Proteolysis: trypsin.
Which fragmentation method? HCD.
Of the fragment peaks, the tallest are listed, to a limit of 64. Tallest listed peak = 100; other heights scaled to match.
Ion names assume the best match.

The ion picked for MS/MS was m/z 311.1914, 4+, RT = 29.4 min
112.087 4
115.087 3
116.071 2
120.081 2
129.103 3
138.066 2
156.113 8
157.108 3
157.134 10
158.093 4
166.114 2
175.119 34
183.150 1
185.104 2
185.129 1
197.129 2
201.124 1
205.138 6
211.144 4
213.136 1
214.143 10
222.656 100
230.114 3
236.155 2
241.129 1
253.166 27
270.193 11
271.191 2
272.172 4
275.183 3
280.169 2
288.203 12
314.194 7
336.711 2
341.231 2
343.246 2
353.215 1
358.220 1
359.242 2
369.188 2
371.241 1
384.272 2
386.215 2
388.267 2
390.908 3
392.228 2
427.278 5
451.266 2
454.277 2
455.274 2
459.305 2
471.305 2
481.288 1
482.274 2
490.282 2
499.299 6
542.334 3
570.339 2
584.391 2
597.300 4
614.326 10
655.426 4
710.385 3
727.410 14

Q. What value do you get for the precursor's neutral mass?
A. 1240.736 Da, from (m/z − 1.00728) × 4.

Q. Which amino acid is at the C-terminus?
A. Arginine, written R.

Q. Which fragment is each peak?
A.
112.087 → imm R-NH3
157.108 → y1-H2O
157.134 → a2
158.093 → y1-NH3
166.114 → y2^2+
175.119 → y1
185.129 → b2
214.143 → y3-NH3^2+
222.656 → y3^2+
230.114 → int TQ
270.193 → int LR
280.169 → y4^2+
314.194 → y2-NH3
336.711 → y5^2+
341.231 → b3
353.215 → y8^3+
371.241 → int LRT
386.215 → int RTQ
390.908 → y9^3+
392.228 → y6-NH3^2+
427.278 → y3-NH3
451.266 → y7^2+
499.299 → int LRTQ
570.339 → b5

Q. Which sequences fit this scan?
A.
1. ALRTQLDLRR [99%]